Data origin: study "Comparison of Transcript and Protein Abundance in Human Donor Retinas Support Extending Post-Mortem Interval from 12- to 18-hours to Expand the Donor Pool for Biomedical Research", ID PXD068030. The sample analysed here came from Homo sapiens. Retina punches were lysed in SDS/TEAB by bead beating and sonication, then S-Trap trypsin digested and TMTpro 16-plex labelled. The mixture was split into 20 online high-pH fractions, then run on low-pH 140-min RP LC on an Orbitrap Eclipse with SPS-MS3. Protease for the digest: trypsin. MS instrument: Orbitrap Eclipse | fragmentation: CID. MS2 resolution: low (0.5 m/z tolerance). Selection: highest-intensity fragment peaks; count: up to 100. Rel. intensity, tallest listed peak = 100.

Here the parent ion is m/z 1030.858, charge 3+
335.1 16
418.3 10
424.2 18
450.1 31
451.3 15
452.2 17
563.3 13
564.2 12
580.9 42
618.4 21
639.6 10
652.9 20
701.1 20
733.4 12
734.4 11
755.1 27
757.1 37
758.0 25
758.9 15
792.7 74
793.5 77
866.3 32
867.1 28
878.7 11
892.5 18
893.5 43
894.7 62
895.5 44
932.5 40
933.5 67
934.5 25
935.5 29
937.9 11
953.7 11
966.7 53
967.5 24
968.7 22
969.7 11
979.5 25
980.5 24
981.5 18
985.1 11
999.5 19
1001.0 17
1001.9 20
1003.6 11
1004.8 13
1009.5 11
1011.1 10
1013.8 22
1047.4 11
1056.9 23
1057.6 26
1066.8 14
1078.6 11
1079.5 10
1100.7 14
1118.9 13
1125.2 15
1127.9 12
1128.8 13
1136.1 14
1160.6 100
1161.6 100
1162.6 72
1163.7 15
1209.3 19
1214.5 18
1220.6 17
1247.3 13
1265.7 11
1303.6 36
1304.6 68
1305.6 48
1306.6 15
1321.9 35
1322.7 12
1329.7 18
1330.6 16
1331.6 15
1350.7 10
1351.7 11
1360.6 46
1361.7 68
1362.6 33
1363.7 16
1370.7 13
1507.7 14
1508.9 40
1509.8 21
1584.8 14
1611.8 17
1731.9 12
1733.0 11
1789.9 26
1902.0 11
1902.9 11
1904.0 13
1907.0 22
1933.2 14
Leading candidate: [TMTpro]-M[Oxidation]PGTDAPGIPAALAFGPQVSDTLLDC[Carbamidomethyl]R
Estimated probability: 0.90
Competing matches: none
Mods: a TMTpro tag on the N-terminus, oxidation on M1 and carbamidomethylation on C26; Chemical formula: C128[13C]7H217N33[15N]2O43S2; Theoretical neutral mass: 3089.5486 Da; Matched intensity: 27%; From protein: Dynactin subunit 1 (DCTN1, Q14203); Position in protein: 805-831; Order taken from the database: P2-A6, P7-I9, P10-L13, P17-Q18, D21-L23, C26-R27
What each peak is: 335.1 -> y2, 450.1 -> y3, 563.3 -> y4, 892.5 -> y7, 979.5 -> y8, 1078.6 -> y9, 1303.6 -> y11, 1360.6 -> y12, 1507.7 -> y13, 452.2 -> b1, 893.5 -> b6, 1160.6 -> b9, 580.9 -> b9 2+, 757.1 -> b13 2+, 792.7 -> b14 2+, 866.3 -> b15 2+, 894.7 -> b16 2+, 1056.9 -> b19 2+, 424.2 -> a1